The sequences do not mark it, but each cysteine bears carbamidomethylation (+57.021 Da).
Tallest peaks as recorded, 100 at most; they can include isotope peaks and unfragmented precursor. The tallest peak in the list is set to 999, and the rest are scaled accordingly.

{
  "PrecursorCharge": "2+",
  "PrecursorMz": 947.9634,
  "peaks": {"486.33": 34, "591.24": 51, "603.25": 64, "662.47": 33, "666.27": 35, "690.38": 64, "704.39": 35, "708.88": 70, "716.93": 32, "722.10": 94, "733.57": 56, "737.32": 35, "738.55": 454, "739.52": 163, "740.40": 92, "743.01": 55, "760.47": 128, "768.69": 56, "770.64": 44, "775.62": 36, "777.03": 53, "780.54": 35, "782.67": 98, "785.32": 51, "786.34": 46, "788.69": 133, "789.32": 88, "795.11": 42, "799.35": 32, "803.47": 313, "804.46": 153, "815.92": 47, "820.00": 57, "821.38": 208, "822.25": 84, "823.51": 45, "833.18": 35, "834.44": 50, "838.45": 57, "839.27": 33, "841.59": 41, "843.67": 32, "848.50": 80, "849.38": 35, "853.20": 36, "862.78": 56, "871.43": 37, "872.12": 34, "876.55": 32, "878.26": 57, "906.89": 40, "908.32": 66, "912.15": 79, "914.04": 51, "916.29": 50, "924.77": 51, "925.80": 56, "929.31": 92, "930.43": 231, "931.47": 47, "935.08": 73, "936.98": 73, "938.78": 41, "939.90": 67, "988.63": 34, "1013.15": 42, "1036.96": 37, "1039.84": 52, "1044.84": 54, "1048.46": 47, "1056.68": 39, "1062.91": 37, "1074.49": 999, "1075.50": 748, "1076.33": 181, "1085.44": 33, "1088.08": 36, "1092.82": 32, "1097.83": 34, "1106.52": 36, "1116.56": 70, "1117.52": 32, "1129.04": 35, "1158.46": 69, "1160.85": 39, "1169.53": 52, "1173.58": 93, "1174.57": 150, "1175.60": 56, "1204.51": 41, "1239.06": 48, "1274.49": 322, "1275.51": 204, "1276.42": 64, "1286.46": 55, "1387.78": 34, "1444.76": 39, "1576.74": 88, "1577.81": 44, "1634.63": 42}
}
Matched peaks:
y5	591.24
b6-H2O	603.25
y6	662.47
b7-H2O	704.39
b7	722.10
b8-H2O	803.47
b8-H2O isotope	804.46
b8	821.38
b8 isotope	822.25
y7	848.50
y7 isotope	849.38
y9	1074.49
y9 isotope	1075.50
y10	1173.58
y11	1274.49
y11 isotope	1275.51
y13	1444.76
Proposed sequence: AESYGITVPEWATSQQK
Assignment confidence: 99%
Modified residues: none
Theoretical neutral mass: 1893.9109 Da
Precursor error: +0.7 ppm
Matched intensity: 41%

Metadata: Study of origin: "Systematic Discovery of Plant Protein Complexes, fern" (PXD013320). The sample was taken from Ceratopteris richardii. Sample details: run type: fraction series; material: frond extract; extract: native extract, size exclusion chromatography. Protein cleavage by trypsin. MS/MS acquired on Orbitrap Fusion. Fragment m/z values are accurate only to about 0.5.